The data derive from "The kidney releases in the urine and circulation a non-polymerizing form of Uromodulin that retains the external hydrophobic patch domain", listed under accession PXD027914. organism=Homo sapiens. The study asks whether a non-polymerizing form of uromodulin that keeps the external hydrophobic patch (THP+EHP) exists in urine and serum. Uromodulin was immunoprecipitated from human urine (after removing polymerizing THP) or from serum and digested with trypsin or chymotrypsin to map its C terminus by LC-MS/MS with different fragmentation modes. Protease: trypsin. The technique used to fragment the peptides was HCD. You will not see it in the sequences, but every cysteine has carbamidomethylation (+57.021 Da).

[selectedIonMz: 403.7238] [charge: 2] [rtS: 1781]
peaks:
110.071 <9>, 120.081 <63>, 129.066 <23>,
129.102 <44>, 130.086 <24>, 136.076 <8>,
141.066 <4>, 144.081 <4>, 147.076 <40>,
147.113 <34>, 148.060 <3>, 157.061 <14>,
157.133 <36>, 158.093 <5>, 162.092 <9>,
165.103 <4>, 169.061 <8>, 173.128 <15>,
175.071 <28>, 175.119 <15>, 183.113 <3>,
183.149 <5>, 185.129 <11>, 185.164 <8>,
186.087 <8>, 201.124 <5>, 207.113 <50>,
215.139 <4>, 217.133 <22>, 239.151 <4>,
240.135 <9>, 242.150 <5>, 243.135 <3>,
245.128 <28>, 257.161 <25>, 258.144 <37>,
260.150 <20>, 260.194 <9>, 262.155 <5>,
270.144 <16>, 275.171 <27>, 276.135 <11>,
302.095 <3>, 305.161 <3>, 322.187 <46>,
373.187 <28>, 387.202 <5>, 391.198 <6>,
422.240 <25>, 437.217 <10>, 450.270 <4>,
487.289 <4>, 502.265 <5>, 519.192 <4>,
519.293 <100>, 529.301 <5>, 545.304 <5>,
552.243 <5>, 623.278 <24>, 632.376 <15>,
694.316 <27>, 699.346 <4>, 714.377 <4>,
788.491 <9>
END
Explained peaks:
m/z 120.08: imm(F)
m/z 129.10: y1-H2O+
m/z 130.09: y1-NH3+
m/z 147.08: a2+
m/z 147.11: y1+
m/z 157.06: b2-H2O+
m/z 173.13: int. SL-CO
m/z 175.07: b2+
m/z 183.11: int. SL-H2O
m/z 201.12: int. SL
m/z 217.13: int. PF-CO
m/z 245.13: int. PF
m/z 257.16: y2-H2O+
m/z 258.14: y2-NH3+
m/z 260.15: y4++
m/z 270.14: b3-H2O+
m/z 275.17: y2+
m/z 276.14: int. FQ
m/z 373.19: int. PFQ
m/z 422.24: y3+
m/z 502.27: y4-NH3+
m/z 519.29: y4+
m/z 632.38: y5+
Proposed peptide: SSLPFQK 99%
Elemental formula: C37H59N9O11
Calculated monoisotopic mass: 805.4334 Da
Precursor error: -0.4 ppm
Share of listed intensity explained: 60%
Backbone bonds with an ion: 5 of 6
Peptide ends: one end was not made by the enzyme
Residues whose order the peaks leave open: none